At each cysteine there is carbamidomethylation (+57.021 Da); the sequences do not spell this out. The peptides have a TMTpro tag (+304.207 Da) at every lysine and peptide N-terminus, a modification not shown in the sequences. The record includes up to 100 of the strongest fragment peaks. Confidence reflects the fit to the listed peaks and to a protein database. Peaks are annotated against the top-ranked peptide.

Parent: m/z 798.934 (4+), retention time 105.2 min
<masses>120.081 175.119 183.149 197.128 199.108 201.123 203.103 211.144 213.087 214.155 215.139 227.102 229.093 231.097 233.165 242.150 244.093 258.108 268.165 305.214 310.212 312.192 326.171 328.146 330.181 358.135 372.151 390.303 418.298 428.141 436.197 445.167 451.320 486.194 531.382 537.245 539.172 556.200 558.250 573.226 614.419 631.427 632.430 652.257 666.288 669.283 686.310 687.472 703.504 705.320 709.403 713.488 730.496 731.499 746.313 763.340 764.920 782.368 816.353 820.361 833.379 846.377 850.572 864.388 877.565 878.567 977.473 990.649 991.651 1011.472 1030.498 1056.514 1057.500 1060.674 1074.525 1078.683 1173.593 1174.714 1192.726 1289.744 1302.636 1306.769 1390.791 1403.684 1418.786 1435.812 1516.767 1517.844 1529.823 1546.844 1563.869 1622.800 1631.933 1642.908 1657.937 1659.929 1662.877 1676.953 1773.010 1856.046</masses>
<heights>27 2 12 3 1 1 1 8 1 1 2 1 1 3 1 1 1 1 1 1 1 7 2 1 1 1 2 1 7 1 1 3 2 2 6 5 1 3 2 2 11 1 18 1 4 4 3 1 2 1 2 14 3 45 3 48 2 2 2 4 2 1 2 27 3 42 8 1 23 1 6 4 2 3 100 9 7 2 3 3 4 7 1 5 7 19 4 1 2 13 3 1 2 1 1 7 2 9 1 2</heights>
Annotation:
* 175.119 = y1 +R
* 436.197 = y3 +TC
* 537.245 = y4 +T
* 666.288 = y5 +E
* 763.340 = y6 +P
* 864.388 = y7 +T
* 977.473 = y8 +I
* 1074.525 = y9 +P
* 1173.593 = y10 +V
* 1302.636 = y11 +E
* 1403.684 = y12 +T
* 1516.767 = y13 +L
* 418.298 = b1 +I
* 531.382 = b2 +L
* 632.430 = b3 +T
* 731.499 = b4 +V
* 878.567 = b5 +F
* 991.651 = b6 +L
* 1078.683 = b7 +S
* 1192.726 = b8 +N
* 1306.769 = b9 +N
* 1435.812 = b10 +E
* 1563.869 = b11 +Q
* 1676.953 = b12 +I
* 746.313 = y6-NH3
* 846.377 = y7-H2O
* 1056.514 = y9-H2O
* 1057.500 = y9-NH3
* 614.419 = b3-H2O
* 713.488 = b4-H2O
* 1060.674 = b7-H2O
* 1174.714 = b8-H2O
* 1289.744 = b9-NH3
* 1418.786 = b10-NH3
* 1546.844 = b11-NH3
* 1659.929 = b12-NH3
* 1773.010 = b13-NH3
* 390.303 = a1
* 703.504 = a4
* 850.572 = a5
* 183.149 = internal PI-CO
* 197.128 = internal VP
* 199.108 = internal TP
* 201.123 = internal TV
* 203.103 = internal TT
* 211.144 = internal PI
* 213.087 = internal TE-H2O
* 214.155 = internal QI-CO
* 215.139 = internal LT
* 227.102 = internal PE
* 229.093 = internal NN
* 231.097 = internal TE
* 242.150 = internal QI
* 244.093 = internal NE
* 258.108 = internal EQ
* 310.212 = internal VPI
* 312.192 = internal PIT
* 326.171 = internal EVP
* 358.135 = internal NNE
* 372.151 = internal NEQ
* 445.167 = internal SNNE
* 486.194 = internal NNEQ
* 120.081 = Imm-F
* 305.214 = whole tag
Putative peptide: ILTVFLSNNEQILTEVPITPETTCR (99%)
Mods: only the fixed ones | Explained intensity: 89% | Bond coverage: 23 of 24 | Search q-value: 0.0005 | Taxon: Rattus norvegicus

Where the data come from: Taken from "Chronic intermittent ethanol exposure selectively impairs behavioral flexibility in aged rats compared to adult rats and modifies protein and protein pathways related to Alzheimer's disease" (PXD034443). The sample originates from Rattus norvegicus. Recorded for this sample: material: hippocampus; time: aged (70 weeks old at start); tmt mix: ethanol gavage and water gavage rats; fraction: 5. The peptides result from digestion with trypsin. Recorded on Q Exactive HF.